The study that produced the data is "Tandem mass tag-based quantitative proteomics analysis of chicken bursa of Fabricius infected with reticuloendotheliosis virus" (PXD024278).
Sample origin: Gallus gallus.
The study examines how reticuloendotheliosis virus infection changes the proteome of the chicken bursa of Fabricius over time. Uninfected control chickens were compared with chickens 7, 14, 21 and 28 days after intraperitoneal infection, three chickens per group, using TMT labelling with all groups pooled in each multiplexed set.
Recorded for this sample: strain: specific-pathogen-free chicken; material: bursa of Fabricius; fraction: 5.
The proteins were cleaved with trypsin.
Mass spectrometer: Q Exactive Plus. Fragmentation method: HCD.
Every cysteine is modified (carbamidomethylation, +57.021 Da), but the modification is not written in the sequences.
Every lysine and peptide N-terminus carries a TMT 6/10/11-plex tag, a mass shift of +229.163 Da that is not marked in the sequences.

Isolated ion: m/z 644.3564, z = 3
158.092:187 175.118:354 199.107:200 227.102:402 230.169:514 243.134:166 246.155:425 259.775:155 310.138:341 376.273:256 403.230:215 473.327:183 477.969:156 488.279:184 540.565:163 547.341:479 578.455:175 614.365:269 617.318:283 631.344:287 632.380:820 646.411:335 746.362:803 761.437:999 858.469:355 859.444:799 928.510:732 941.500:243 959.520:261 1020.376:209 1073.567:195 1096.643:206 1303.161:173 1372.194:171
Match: LTSTPETLLEEIEAR, 0.99
PTMs: only the fixed ones
Matched intensity: 55%
Bond coverage: 9 of 14
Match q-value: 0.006
Measured neutral mass: 1930.047 Da
Residues the ladder does not order: L1-T4, P5-E6, I12-E13
Fragment assignments:
b4: 632.380
y6: 746.362
y7: 859.444
tag ion: 230.169
y2: 246.155
internal-PE: 227.102
b6: 858.469
y1: 175.118
y5: 617.318
b4-H2O: 614.365
b7: 959.520
b7-H2O: 941.500
internal-TP: 199.107
y9: 1073.567
y1-NH3: 158.092
y4: 488.279
internal-LE: 243.134